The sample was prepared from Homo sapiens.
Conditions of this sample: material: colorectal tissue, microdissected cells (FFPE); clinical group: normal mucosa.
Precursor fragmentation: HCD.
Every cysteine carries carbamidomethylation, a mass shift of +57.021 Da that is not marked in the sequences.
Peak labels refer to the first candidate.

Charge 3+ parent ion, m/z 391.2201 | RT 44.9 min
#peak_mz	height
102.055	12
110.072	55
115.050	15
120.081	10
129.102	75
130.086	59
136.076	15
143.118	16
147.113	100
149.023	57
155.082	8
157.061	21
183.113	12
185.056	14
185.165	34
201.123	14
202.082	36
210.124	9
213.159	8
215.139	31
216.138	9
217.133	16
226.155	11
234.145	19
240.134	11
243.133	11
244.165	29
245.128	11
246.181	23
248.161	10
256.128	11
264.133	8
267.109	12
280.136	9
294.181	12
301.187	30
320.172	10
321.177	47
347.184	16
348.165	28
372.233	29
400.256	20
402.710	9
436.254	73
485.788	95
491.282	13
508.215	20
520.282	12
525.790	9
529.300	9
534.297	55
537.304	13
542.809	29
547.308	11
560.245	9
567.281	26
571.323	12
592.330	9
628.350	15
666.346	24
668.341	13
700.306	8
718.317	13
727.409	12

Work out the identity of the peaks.
102.055 → immonium E
129.102 → y1-18
130.086 → y1-17
147.113 → y1
185.056 → b2-17
202.082 → b2
226.155 → y2-18
244.165 → y2
264.133 → b5-17(2+)
301.187 → y3
400.256 → y4
436.254 → y8(2+)
485.788 → y9(2+)
529.300 → y5
534.297 → y10-17(2+)
542.809 → y10(2+)

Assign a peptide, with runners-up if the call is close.
SNVSRVEVGPK (prob. 99%)